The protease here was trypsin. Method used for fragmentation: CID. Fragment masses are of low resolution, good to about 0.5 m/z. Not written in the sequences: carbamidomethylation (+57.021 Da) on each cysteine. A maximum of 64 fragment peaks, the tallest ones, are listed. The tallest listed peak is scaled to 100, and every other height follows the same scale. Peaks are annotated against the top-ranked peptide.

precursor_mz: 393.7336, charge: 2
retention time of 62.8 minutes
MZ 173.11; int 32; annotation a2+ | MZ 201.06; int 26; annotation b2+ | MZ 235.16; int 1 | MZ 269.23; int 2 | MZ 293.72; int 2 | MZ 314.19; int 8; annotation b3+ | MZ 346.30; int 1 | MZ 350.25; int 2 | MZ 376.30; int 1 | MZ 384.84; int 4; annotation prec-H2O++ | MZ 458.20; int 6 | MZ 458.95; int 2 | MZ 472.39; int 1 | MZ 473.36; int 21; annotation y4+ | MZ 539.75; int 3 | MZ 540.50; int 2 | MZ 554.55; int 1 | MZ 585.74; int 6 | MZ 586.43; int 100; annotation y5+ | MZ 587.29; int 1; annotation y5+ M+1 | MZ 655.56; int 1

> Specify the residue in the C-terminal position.
Lysine, K.

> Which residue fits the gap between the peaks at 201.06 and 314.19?
The spacing comes out at 113.13. That corresponds to leucine or isoleucine (L/I), residue mass 113.08.

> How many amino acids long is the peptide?
Residue count: 7.

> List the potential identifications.
SLLGNFK(+8)
Confidence: almost certain, 98%
Also possible: none in contention

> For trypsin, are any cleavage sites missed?
No site was missed.

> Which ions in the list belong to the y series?
y4 and y5.